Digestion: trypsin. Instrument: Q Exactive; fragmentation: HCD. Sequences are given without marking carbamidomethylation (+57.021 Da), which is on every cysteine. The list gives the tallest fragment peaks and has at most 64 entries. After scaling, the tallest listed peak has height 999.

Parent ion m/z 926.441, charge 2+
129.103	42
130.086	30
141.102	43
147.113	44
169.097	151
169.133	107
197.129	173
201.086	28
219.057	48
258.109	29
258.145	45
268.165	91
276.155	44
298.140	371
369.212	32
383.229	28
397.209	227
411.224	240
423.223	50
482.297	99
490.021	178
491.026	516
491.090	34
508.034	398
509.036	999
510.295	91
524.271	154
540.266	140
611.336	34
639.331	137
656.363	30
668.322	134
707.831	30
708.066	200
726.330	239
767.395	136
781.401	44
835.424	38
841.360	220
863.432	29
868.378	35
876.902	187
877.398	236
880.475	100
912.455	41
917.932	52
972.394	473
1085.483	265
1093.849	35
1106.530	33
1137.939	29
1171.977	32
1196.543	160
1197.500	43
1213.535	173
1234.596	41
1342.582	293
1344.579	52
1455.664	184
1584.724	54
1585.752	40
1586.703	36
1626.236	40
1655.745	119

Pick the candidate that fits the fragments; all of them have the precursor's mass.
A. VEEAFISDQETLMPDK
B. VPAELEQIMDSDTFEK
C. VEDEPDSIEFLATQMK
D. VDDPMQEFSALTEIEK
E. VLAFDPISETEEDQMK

The answer is VPAELEQIMDSDTFEK, option B.

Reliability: high, 99%
Identified fragments:
y(1)	147.11
y(2)	276.16
y(3)	423.22
y(4)	524.27
y(6)	726.33
y(7)	841.36
y(8)	972.39
y(9)	1085.48
y(10)	1213.54
y(11)	1342.58
y(12)	1455.66
y(13)	1584.72
y(14)	1655.75
y(15)^2+	876.90
b(2)	197.13
b(3)	268.17
b(4)	397.21
b(5)	510.30
b(6)	639.33
b(7)	767.40
b(8)	880.48
y(1)-18	129.10
y(1)-17	130.09
y(2)-18	258.15
b(11)-17	1196.54
a(2)	169.13
a(4)	369.21
a(5)	482.30
a(6)	611.34
precursor-17^2+	917.93
PA-28 internal	141.10
PA internal	169.10
AE internal	201.09
EQ internal	258.11
PAE internal	298.14
PAEL internal	411.22
PAELE internal	540.27
PAELEQ internal	668.32
y(15)^2+ 13C	877.40